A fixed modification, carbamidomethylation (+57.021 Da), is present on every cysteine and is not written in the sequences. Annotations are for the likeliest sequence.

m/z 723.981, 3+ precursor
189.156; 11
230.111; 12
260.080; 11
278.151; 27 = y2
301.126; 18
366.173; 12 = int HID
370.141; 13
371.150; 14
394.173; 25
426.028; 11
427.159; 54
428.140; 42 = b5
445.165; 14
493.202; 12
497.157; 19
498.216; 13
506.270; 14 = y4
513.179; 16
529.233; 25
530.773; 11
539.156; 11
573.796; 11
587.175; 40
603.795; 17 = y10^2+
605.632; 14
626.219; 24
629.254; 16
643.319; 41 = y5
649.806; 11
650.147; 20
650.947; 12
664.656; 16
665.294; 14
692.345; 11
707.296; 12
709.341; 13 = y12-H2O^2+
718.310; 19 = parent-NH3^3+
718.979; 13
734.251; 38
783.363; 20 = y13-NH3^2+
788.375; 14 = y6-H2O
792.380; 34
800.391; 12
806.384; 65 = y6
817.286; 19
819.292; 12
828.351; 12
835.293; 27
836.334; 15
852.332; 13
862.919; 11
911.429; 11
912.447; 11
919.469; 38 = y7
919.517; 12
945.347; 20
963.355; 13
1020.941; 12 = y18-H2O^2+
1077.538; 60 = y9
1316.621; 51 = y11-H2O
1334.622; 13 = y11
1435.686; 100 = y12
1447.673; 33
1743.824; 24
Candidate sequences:
  [Gln->pyro-Glu]-QGSDGCFTQEGTLYHIDMK - high
Monoisotopic mass: 2168.9143 Da
Intensity explained: 41%
Bonds covered: 10 of 18
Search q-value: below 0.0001
Measured neutral mass: 2168.921 Da

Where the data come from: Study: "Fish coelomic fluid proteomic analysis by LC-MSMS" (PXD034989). Proteins were subjected to digestion with trypsin. What were the spectra measured on? timsTOF Pro.